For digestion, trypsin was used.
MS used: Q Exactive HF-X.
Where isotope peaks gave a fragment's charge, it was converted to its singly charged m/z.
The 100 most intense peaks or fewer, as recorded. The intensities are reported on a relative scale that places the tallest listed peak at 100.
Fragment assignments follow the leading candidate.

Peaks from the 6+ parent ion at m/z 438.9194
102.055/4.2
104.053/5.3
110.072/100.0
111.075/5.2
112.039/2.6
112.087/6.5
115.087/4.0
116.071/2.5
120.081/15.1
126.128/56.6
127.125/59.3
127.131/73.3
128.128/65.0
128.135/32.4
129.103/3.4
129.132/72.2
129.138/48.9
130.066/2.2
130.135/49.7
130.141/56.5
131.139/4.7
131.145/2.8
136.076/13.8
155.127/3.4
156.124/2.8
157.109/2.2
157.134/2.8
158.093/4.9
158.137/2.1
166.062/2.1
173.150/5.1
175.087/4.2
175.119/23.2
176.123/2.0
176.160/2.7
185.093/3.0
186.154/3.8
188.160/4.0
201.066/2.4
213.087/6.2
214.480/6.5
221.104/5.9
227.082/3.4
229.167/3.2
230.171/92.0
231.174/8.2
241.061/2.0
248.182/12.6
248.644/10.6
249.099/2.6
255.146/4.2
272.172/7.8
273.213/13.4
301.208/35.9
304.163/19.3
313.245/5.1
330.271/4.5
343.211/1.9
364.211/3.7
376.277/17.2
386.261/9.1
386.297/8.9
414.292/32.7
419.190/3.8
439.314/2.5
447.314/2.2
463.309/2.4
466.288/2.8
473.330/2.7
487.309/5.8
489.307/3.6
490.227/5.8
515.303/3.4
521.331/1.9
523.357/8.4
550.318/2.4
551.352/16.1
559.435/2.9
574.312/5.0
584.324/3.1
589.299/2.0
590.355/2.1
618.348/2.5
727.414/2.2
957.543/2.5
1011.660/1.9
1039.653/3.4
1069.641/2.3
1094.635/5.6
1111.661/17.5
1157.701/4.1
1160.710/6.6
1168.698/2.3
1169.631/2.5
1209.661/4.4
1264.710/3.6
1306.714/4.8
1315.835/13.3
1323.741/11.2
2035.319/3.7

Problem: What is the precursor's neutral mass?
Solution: 2627.473 Da [(m/z − 1.00728) × 6].

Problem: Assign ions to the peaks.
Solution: 175.119 = y1 +R, 272.172 = y2 +P, 1111.661 = y6, 1323.741 = y8 +PD, 301.208 = b1 +[+229.1629]-A, 414.292 = b2 +L, 551.352 = b3 +H, 1039.653 = b5 +MK[+229.1629], 1168.698 = b6 +E, 157.109 = y1-H2O, 158.093 = y1-NH3, 255.146 = y2-NH3, 574.312 = y4-NH3, 466.288 = y5-NH3^2, 1094.635 = y6-NH3, 1209.661 = y7-NH3, 1306.714 = y8-NH3, 273.213 = a1, 386.297 = a2, 523.357 = a3, 1011.660 = a5, 185.093 = internal PD-CO, 213.087 = internal PD, 487.309 = internal K[+229.1629]E, 489.307 = internal MK[+229.1629], 521.331 = internal YK[+229.1629], 618.348 = internal MK[+229.1629]E, 102.055 = immonium E, 104.053 = immonium M, 110.072 = immonium H, 112.087 = immonium R-NH3, 136.076 = immonium Y, 230.171 = tag ion, 126.128 = reporter, 127.125 = reporter, 127.131 = reporter, 128.128 = reporter, 128.135 = reporter, 129.132 = reporter, 129.138 = reporter, 130.135 = reporter, 130.141 = reporter, 131.139 = reporter, 131.145 = reporter, 111.075 = immonium H+i, 176.123 = y1+i, 231.174 = tag ion+i

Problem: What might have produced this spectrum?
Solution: [+229.1629]-ALHMK[+229.1629]EHPDYK[+229.1629]YRPR (0.99)

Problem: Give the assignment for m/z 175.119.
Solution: m/z 175.119: y1, the last residue (R), charge 1+.

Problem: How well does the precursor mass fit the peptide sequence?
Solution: The calculated m/z equals 438.9194; accordingly, the error equals 0.0 ppm.

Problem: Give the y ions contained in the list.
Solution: y1, y2, y6 and y8.